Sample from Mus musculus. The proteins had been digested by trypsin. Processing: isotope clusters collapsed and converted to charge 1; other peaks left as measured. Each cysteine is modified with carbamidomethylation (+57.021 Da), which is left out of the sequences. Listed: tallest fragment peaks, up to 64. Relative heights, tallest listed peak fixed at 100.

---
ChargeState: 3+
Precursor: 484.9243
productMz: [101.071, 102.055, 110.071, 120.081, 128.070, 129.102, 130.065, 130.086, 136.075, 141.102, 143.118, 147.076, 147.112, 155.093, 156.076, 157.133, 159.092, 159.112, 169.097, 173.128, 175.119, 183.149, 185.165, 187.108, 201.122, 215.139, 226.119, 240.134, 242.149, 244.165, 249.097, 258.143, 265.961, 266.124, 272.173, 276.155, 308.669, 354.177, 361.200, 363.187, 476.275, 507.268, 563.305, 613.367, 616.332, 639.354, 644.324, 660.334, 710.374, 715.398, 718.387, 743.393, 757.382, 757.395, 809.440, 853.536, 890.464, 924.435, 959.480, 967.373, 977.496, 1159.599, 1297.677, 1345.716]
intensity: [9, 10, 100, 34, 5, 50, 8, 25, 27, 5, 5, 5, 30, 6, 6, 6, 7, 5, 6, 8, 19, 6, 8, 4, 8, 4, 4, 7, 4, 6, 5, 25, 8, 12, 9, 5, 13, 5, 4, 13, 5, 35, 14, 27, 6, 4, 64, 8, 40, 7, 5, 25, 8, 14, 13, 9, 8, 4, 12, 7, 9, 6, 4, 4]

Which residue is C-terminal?
Lysine, written K.

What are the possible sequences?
{"HQLQHVFSLSEK": "99%"}

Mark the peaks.
* 147.112 = y1 +K
* 276.155 = y2 +E
* 363.187 = y3 +S
* 476.275 = y4 +L
* 563.305 = y5 +S
* 710.374 = y6 +F
* 809.440 = y7 +V
* 266.124 = b2 +HQ
* 507.268 = b4 +LQ
* 644.324 = b5 +H
* 743.393 = b6 +V
* 890.464 = b7 +F
* 977.496 = b8 +S
* 129.102 = y1-H2O
* 130.086 = y1-NH3
* 258.143 = y2-H2O
* 1297.677 = y11-H2O
* 249.097 = b2-NH3
* 361.200 = b3-H2O
* 959.480 = b8-H2O
* 1159.599 = b10-H2O
* 616.332 = a5
* 715.398 = a6
* 173.128 = internal SL-CO
* 201.122 = internal SL
* 242.149 = internal QL
* 101.071 = immonium Q
* 102.055 = immonium E
* 110.071 = immonium H
* 120.081 = immonium F